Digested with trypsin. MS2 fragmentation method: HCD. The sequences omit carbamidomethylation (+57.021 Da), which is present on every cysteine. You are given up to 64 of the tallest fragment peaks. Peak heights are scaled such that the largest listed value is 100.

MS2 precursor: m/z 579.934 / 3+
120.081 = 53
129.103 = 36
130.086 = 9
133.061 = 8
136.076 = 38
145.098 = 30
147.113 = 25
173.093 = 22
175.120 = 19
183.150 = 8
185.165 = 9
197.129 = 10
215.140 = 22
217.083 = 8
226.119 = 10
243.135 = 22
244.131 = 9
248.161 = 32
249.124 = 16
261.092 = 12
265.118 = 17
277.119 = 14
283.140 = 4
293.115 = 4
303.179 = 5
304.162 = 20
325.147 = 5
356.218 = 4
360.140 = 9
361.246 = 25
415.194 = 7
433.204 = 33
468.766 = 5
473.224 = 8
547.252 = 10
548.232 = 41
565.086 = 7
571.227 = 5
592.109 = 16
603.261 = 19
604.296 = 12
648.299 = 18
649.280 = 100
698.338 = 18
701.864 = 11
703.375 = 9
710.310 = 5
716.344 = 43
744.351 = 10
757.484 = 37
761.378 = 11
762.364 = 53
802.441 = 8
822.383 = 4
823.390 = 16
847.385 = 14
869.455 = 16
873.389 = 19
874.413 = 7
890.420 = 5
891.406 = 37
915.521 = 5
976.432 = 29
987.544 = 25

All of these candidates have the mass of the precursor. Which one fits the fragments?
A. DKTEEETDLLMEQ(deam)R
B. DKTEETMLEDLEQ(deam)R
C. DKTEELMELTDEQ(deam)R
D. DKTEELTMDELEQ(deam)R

The answer is C.

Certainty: very strong
Annotated peaks: y_5 (649.28), y_6 (762.36), b_6 (716.34), y_4 (548.23), y_7 (891.41), y_3 (433.20), b_8 (976.43), LT internal (215.14), EL internal (243.14), b_3²⁺ (173.09), y_2 (304.16), y_1 (175.12), b_5 (603.26), y_7-H2O (873.39), b_6-H2O (698.34), b_7 (847.39), ME internal (261.09), LT-H2O internal (197.13), b_2-H2O (226.12), y_6-H2O (744.35), TEE internal (360.14), b_2 (244.13), TD internal (217.08), TEEL internal (473.22), y_3-H2O (415.19), y_5²⁺ (325.15)